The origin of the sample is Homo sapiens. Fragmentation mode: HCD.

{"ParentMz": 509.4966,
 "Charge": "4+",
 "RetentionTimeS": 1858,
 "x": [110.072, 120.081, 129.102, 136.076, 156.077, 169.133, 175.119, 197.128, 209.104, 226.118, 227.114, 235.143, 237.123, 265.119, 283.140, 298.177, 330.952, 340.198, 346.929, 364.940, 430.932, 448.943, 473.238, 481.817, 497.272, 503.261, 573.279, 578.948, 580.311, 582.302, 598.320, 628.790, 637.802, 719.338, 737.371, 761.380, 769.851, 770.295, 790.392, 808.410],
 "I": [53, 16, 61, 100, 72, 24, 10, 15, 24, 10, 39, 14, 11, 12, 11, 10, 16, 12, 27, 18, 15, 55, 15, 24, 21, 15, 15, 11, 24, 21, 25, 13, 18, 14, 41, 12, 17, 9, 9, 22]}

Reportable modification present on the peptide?
No, none to report.

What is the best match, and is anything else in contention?
GDKPVTYEEAHAPHYIAH
Estimated probability: 99%
Next best: -

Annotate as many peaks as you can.
imm(H) 110.072; imm(Y) 136.076; y1 156.077; internal PV-CO 169.133; internal PV 197.128; y2-H2O 209.104; y2 227.114; internal TY-CO 237.123; internal TY 265.119; b3-H2O 283.140; internal PVT 298.177; y3 340.198; y8²⁺ 473.238; b5 497.272; y4 503.261; y10²⁺ 573.279; y15³⁺ 578.948; b6-H2O 580.311; internal PHYIA 582.302; b6 598.320; y11-H2O²⁺ 628.790; y11²⁺ 637.802; y12²⁺ 719.338; y6 737.371; b7 761.380; y13²⁺ 769.851; y7 808.410

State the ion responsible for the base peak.
The identity of the m/z 136.076 peak is imm(Y): the immonium ion of tyrosine.

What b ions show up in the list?
b5, b6 and b7.

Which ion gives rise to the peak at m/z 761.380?
The signal at m/z 761.380 is annotated b7: the first 7 residues (GDKPVTY), charge 1+.